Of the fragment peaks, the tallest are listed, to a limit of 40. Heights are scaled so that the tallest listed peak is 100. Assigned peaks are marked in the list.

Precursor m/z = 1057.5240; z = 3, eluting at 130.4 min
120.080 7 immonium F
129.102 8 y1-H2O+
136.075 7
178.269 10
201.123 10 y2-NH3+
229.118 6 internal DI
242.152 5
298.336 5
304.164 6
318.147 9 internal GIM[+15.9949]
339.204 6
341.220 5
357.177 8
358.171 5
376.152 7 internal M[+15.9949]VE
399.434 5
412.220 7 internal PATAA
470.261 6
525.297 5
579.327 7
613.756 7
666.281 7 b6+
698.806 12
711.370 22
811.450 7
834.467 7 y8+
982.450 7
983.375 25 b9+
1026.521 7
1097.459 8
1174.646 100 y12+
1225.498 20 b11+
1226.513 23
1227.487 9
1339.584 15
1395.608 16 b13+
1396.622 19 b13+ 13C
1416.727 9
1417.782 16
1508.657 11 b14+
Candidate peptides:
* NEGHDISDDIELGIM[+15.9949]VEIPATAALADVFAK (confidence 0.60)
Measured neutral mass: 3169.550 Da

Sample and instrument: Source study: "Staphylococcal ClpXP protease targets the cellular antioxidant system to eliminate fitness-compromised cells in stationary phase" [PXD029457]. Taxonomy: Staphylococcus aureus. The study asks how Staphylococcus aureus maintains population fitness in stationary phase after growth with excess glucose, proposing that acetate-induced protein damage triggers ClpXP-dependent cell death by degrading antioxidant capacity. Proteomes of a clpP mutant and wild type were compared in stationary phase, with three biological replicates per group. The protein sample was treated with trypsin for digestion. Instrument | Orbitrap Fusion Lumos.